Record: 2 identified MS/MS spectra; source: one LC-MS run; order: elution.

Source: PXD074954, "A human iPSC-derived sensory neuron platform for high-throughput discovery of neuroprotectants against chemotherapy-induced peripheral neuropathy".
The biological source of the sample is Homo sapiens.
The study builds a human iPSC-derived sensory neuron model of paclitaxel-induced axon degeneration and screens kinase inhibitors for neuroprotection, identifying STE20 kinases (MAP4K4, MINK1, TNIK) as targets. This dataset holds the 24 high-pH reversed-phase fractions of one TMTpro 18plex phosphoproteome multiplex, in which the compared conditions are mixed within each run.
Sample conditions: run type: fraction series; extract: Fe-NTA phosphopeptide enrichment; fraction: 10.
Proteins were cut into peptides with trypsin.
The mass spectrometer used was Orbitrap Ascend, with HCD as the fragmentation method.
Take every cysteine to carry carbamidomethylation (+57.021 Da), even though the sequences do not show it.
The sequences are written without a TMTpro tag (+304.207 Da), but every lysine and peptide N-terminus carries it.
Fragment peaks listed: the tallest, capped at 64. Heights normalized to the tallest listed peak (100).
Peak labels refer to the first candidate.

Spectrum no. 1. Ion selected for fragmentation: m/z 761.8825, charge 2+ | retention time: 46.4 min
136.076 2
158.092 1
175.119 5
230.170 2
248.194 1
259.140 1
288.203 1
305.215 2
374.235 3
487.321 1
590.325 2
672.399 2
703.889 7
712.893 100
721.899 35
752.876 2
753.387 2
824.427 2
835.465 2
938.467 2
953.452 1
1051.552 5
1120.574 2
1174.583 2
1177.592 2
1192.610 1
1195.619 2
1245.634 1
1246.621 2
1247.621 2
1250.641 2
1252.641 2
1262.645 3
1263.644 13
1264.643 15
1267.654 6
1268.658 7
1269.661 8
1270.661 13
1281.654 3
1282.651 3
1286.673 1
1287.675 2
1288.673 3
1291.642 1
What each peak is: 712.893 is parent-H3PO4++, 1051.552 is y9, 175.119 is y1, 136.076 is imm Y, 938.467 is y8, 824.427 is y7, 753.387 is y6, 590.325 is y5, 752.876 is parent-H2O++, 672.399 is b4-H3PO4, 835.465 is b5-H3PO4, 305.215 is whole tag, 487.321 is b2-H3PO4, 259.140 is y2-NH3, 158.092 is y1-NH3
Peptide candidates:
1. S[Phospho]LNAYNSLTR (prob. 99%)
Theoretical neutral mass: 1521.7513 Da; Matched intensity: 47%; Bond coverage: 6 of 9; Organism: Homo sapiens

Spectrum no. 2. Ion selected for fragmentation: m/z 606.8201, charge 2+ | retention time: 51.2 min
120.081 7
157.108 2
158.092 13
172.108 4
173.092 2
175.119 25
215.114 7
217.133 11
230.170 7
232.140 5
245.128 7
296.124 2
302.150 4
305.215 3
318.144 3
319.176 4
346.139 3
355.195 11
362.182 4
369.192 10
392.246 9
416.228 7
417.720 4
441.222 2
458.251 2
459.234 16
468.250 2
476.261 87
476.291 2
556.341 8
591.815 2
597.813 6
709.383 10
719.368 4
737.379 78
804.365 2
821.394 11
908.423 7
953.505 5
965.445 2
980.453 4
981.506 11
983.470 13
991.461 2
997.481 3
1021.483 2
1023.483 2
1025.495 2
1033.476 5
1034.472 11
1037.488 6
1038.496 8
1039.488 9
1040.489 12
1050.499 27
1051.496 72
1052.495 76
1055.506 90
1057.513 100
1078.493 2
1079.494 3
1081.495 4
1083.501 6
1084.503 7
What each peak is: 476.261 is y4, 737.379 is b4, 175.119 is y1, 459.234 is y4-NH3, 158.092 is y1-NH3, 821.394 is y7, 981.506 is b6, 709.383 is a4, 392.246 is b1, 120.081 is imm F, 215.114 is y2-NH3, 597.813 is parent-H2O++, 953.505 is a6, 232.140 is y2, 719.368 is b4-H2O, 362.182 is y3-NH3, 302.150 is int PFG, 305.215 is whole tag, 346.139 is int FS[Dehydrated]E, 458.251 is y4-H2O, 157.108 is y1-H2O, 804.365 is y7-NH3, 296.124 is int S[Dehydrated]EP
Peptide candidates:
1. SFS[Dehydrated]EPFGR (prob. 85%)
Theoretical neutral mass: 1211.6260 Da; Matched intensity: 36%; Bond coverage: 4 of 7; Organism: Homo sapiens